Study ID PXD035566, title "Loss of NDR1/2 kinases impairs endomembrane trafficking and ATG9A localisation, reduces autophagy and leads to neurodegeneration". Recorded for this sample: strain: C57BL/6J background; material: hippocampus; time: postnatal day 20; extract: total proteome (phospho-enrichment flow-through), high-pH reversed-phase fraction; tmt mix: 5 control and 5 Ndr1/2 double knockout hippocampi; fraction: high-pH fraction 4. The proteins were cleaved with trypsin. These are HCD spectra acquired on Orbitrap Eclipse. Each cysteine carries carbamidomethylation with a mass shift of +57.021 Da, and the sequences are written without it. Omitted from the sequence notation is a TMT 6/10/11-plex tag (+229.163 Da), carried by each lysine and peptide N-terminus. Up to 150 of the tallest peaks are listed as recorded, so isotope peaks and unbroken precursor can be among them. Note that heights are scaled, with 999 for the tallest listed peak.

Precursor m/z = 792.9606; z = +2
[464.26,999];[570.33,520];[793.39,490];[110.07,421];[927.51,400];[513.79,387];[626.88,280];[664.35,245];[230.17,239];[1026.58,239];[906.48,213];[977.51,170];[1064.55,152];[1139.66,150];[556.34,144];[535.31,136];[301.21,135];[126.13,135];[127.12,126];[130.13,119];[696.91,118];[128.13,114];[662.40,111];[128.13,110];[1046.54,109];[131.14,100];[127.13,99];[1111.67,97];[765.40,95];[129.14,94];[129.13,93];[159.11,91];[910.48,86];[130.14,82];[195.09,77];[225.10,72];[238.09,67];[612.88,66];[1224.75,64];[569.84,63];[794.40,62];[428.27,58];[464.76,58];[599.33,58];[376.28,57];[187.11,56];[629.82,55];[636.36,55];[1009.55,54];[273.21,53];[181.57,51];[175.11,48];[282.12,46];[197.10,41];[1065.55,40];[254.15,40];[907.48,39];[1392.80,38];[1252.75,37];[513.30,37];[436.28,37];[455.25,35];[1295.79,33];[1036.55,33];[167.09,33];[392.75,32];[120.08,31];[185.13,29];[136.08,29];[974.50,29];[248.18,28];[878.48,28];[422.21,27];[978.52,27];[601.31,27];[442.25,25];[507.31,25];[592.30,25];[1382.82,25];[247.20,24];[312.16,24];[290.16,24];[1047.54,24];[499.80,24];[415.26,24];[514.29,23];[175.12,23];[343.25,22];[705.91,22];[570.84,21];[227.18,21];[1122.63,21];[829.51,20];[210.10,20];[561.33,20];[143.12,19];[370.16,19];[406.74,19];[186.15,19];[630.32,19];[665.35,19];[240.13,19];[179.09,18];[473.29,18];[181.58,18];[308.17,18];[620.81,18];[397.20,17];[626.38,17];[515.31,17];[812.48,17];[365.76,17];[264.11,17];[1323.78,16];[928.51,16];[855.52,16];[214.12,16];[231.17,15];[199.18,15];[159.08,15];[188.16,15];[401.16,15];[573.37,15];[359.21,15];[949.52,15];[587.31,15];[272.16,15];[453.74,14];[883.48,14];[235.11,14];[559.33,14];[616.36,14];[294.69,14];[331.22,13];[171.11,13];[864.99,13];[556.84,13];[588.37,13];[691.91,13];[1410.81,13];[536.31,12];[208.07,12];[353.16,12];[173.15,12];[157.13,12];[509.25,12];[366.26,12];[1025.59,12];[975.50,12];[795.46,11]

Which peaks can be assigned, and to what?
ion	m/z
y2+ +VG	175.11
b1+ +E	359.21
b2+ +R	515.31
b3+ +T	616.36
b5+ +PV	812.48
b6+ +D	927.51
b6++	464.26
b7+ +V	1026.58
b7++	513.79
b8+ +I	1139.66
b8++	570.33
b9+ +L	1252.75
b9++	626.88
b10+ +A	1323.78
b10++	662.40
b11+ +S	1410.81
b11++	705.91
b3-NH3+	599.33
b5-NH3+	795.46
b6-NH3+	910.48
b6-H2O++	455.25
b7-NH3+	1009.55
b8-NH3+	1122.63
b8-H2O++	561.33
b11-H2O+	1392.80
b11-H2O++	696.91
a1+	331.22
a3+	588.37
a8+	1111.67
a9+	1224.75
a10+	1295.79
a11+	1382.82
int(LA-CO)	157.13
int(AS)	159.08
int(SV-CO)	159.11
int(LA)	185.13
int(SV)	187.11
int(IL-CO)	199.18
int(IL)	227.18
int(LAS-H2O)	254.15
int(LAS)	272.16
int(PVD)	312.16
whole tag	230.17
reporter ion	126.13
reporter ion	127.12
reporter ion	127.13
reporter ion	128.13
reporter ion	128.13
reporter ion	129.13
reporter ion	129.14
reporter ion	130.13
reporter ion	130.14
reporter ion	131.14
whole tag isotope	231.17
b6++ isotope	464.76
b7++ isotope	514.29
b8++ isotope	570.84
b6+ isotope	928.51

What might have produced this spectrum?
ERTPVDVILASVG, very high

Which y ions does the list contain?
y2.

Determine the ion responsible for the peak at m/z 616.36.
The peak at m/z 616.36 comes from b3+, that is, the first 3 residues (ERT), charge 1+.

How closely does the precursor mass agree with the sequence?
That is an error of -1.2 ppm, since the calculated m/z is 792.9616.

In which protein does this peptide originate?
Coatomer subunit gamma-2 (Copg2, Q9QXK3), residues 859 to 871.